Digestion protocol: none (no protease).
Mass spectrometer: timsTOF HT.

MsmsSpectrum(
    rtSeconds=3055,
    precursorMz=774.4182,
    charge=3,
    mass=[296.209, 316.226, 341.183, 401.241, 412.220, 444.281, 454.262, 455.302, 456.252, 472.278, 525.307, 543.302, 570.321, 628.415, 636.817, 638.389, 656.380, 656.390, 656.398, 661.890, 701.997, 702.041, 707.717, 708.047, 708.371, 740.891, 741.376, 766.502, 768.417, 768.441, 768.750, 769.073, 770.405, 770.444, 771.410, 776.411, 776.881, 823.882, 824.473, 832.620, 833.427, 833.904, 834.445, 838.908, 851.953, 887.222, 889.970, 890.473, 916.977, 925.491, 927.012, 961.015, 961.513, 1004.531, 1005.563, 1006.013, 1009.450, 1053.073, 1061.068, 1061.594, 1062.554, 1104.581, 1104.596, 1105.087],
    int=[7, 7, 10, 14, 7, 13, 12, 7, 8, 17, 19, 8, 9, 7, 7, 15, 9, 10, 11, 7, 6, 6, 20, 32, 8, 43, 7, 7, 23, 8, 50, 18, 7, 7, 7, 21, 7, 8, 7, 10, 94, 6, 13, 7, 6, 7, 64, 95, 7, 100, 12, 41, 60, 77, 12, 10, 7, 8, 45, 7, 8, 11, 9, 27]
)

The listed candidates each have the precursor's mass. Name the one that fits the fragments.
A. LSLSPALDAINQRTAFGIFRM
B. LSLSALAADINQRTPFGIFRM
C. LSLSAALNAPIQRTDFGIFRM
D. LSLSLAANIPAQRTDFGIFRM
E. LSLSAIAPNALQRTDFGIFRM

Which one? C, LSLSAALNAPIQRTDFGIFRM.

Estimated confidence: 99%
Peak identities: {"y6": 770.405, "y12²⁺": 740.891, "y13²⁺": 776.411, "y14²⁺": 833.427, "y15²⁺": 889.970, "y16²⁺": 925.491, "y17²⁺": 961.015, "y18²⁺": 1004.531, "y19²⁺": 1061.068, "y19³⁺": 707.717, "y20²⁺": 1104.581, "b4": 401.241, "b5": 472.278, "b7": 656.398, "b8": 770.444, "y16-NH3²⁺": 916.977, "b5-H2O": 454.262, "b6-H2O": 525.307, "b7-H2O": 638.389, "a5": 444.281, "precursor-H2O³⁺": 768.417, "precursor-NH3³⁺": 768.750, "y19³⁺+i": 708.047, "y15²⁺+i": 890.473, "y17²⁺+i": 961.513, "y20²⁺+i": 1105.087}